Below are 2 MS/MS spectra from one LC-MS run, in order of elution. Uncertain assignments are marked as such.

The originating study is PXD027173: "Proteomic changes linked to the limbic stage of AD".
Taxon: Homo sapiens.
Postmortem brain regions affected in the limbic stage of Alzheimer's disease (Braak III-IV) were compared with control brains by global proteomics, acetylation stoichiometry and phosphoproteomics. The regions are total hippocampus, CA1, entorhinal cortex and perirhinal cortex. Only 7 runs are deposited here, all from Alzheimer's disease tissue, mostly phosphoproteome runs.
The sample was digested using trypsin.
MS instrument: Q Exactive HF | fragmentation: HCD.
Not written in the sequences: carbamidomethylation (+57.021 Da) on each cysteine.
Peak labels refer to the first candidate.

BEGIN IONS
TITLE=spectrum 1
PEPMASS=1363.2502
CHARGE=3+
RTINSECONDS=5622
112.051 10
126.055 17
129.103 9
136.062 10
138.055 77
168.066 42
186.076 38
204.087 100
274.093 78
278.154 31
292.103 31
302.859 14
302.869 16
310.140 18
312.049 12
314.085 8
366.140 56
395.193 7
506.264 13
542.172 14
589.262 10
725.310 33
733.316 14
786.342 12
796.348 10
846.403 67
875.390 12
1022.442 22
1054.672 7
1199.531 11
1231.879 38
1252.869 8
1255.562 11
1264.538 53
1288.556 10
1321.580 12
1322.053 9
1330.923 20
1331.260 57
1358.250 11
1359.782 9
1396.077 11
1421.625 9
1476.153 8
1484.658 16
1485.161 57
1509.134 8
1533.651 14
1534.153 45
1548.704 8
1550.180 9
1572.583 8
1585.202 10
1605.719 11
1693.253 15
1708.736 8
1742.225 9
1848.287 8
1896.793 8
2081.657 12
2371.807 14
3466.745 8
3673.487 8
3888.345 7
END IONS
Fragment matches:
ion	m/z
y1-H2O	129.10
y2	278.15
b4	395.19
y4	506.26
b6-H2O	589.26
b8-H2O	733.32
y7	846.40
b10-H2O	875.39
b11	1022.44
b13-NH3	1199.53
b37-NH3++	1896.79
Peptide: EPAPPN(deam)GSAAEPPT(ph)EAASREENQAGPEATTSDPQDLDMK at M+1
Confidence: 0.50
Other candidates: EPAPPNGSAAEPPT(ph)EAASREEN(deam)QAGPEATTSDPQDLDMK at M+1, probability 0.05

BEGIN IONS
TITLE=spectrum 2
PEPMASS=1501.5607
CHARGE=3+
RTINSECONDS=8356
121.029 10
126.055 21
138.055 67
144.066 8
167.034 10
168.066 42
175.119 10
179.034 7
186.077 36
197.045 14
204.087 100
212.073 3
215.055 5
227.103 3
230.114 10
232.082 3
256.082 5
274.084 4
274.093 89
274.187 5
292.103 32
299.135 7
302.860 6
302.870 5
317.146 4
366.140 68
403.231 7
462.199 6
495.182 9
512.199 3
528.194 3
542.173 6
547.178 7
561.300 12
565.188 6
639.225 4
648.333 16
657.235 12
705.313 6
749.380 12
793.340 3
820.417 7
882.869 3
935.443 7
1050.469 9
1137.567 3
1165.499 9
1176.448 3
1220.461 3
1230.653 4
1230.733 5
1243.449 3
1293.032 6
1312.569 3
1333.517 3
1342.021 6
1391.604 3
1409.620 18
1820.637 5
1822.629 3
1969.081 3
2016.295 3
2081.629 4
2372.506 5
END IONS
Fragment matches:
ion	m/z
y1	175.12
b2	230.11
y2	274.19
b3-H2O	299.14
b3	317.15
y3	403.23
b4-H2O	462.20
y5	561.30
y6	648.33
y13++	705.31
y7	749.38
b7	793.34
y8	820.42
y17-H3PO4++	882.87
y9	935.44
y10	1050.47
y11	1165.50
y12	1312.57
y13-H2O	1391.60
y13	1409.62
b15	1820.64
Peptide: TQSYPTDWS(ph)DDESNNPFSSTDANGDS(ph)NPFDDDATSGTEVR at M+1
Confidence: 0.55
Other candidates: TQSYPTDWSDDES(ph)NNPFSSTDANGDS(ph)NPFDDDATSGTEVR at M+1, probability 0.15
Too few site-determining ions to place the modification firmly.